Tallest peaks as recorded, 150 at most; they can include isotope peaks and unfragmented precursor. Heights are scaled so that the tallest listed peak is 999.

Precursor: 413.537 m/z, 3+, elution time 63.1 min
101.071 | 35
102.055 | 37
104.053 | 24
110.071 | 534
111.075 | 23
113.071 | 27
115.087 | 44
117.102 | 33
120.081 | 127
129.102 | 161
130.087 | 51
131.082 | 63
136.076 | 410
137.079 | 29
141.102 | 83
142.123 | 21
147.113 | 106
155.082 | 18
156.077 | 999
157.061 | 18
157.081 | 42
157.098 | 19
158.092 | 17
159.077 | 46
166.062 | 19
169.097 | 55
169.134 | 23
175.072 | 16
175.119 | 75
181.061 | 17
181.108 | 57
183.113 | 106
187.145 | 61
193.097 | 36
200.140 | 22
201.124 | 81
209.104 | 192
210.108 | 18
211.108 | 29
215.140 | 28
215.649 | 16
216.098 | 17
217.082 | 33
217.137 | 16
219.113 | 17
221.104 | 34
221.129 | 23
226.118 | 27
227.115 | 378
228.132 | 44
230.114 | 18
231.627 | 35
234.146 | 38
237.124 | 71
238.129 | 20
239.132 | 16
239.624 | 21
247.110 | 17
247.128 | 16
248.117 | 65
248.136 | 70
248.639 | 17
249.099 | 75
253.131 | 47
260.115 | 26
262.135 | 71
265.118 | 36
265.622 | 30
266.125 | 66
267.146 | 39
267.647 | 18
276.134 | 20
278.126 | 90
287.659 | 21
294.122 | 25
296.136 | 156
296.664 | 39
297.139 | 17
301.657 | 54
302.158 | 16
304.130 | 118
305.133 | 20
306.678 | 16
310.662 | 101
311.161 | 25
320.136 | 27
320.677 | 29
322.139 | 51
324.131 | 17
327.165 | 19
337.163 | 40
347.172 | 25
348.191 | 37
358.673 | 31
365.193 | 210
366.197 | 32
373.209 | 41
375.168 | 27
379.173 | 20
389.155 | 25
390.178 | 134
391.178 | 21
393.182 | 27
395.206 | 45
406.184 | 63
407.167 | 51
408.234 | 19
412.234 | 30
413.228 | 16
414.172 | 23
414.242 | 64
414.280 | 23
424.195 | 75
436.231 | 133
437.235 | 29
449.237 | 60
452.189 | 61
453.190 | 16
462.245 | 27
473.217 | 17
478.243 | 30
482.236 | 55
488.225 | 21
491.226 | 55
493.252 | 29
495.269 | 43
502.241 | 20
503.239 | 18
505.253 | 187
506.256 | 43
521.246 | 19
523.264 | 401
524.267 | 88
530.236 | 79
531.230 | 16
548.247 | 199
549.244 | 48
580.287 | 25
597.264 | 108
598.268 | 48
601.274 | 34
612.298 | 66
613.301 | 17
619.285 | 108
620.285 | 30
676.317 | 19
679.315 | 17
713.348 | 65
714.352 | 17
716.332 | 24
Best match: VQHASPAGTYAH (prob. 99%)
PTMs: none
Cleavages seen: 10 of 11
Precursor neutral mass: 1237.589 Da
Specificity: one end was not made by the enzyme
Order not shown by the fragments: V1-Q2
Fragment annotation: 156.077 is y1, 227.115 is y2, 390.178 is y3, 491.226 is y4, 548.247 is y5, 619.285 is y6, 716.332 is y7, 358.673 is y7 2+, 228.132 is b2, 365.193 is b3, 436.231 is b4, 523.264 is b5, 262.135 is b5 2+, 310.662 is b6 2+, 209.104 is y2-H2O, 473.217 is y4-H2O, 530.236 is y5-H2O, 601.274 is y6-H2O, 393.182 is y8-H2O 2+, 211.108 is b2-NH3, 505.253 is b5-H2O, 253.131 is b5-H2O 2+, 301.657 is b6-H2O 2+, 200.140 is a2, 408.234 is a4, 495.269 is a5, 131.082 is internal AS-CO, 141.102 is internal PA-CO, 159.077 is internal AS, 169.097 is internal PA, 226.118 is internal PAG, 230.114 is internal AGT, 237.124 is internal TY-CO, 238.129 is internal QH-CO, 247.110 is internal TY-H2O, 265.118 is internal TY, 266.125 is internal QH, 278.126 is internal HAS-H2O, 296.136 is internal HAS, 304.130 is internal GTY-H2O, 322.139 is internal GTY, 327.165 is internal ASPA, 337.163 is internal QHA, 424.195 is internal QHAS, 101.071 is imm Q, 110.071 is imm H, 136.076 is imm Y, 111.075 is imm H 13C, 137.079 is imm Y 13C, 157.081 is y1 13C, 210.108 is y2-H2O 13C, 297.139 is internal HAS 13C, 302.158 is b6-H2O 2+ 13C, 305.133 is internal GTY-H2O 13C, 311.161 is b6 2+ 13C, 366.197 is b3 13C, 391.178 is y3 13C, 437.235 is b4 13C, 506.256 is b5-H2O 13C, 524.267 is b5 13C, 620.285 is y6 13C

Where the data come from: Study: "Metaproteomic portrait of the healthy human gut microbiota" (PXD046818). Re-analysis of ten public label-free fecal metaproteomics datasets from healthy adults across several countries, aiming to define core and variable gut microbial functions and taxon contributions to metabolic pathways. Results are rank-based or averaged across datasets because preparation and analytical methods differ. Sample details: organism: human gut metagenome; material: feces; clinical group: healthy. Digestion of the proteins employed trypsin. Note that the data were acquired on orbitrap with HCD fragmentation.